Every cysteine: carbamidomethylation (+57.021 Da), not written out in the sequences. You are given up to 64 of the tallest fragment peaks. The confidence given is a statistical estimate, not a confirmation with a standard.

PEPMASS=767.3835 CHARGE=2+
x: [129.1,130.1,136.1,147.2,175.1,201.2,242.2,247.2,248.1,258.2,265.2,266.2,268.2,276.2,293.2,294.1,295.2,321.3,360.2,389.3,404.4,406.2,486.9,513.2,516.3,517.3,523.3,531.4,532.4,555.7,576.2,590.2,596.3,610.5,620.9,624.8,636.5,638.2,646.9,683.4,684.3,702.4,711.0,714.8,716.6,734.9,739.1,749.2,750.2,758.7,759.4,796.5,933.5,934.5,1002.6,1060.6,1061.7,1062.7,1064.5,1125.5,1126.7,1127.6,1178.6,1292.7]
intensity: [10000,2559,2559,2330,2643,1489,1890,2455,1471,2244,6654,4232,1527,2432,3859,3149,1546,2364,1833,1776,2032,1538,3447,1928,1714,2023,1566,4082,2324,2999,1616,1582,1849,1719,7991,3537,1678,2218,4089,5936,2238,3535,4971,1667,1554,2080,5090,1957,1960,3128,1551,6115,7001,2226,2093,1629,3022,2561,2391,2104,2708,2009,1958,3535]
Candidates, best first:
* IKNNMHLSGNSYR - very strong
Chemical formula: C64H104N22O20S
Calculated mass: 1532.7518 Da
Precursor mass error: +0.4 ppm
Share of listed intensity explained: 30%
Backbone bonds with an ion: 9 of 12
Protein match: Flagellar biosynthesis protein FlhA (flhA, P57335)
Precursor neutral mass: 1532.752 Da
Order not shown by the fragments: G9-Y12
Ions assigned: 136.1 -> immonium Y | 175.1 -> y1 | 242.2 -> b2 | 321.3 -> y2-NH3 | 596.3 -> y5 | 646.9 -> y11++ | 683.4 -> y6 | 684.3 -> y6 iso1 | 711.0 -> y12++ | 758.7 -> parent-H2O++ | 796.5 -> y7 | 933.5 -> y8 | 934.5 -> y8 iso1 | 1064.5 -> y9 | 1178.6 -> y10 | 1292.7 -> y11

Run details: Species sampled: Buchnera aphidicola str. APS (Acyrthosiphon pisum). Sample details: strain: APS (symbiont of Acyrthosiphon pisum); material: Buchnera cells isolated from pea aphids; host: Acyrthosiphon pisum line LSR1, 4th instar. The proteins had been digested by trypsin. The data come from Orbitrap Fusion. Low-resolution MS/MS; allow 0.5 m/z on fragment masses.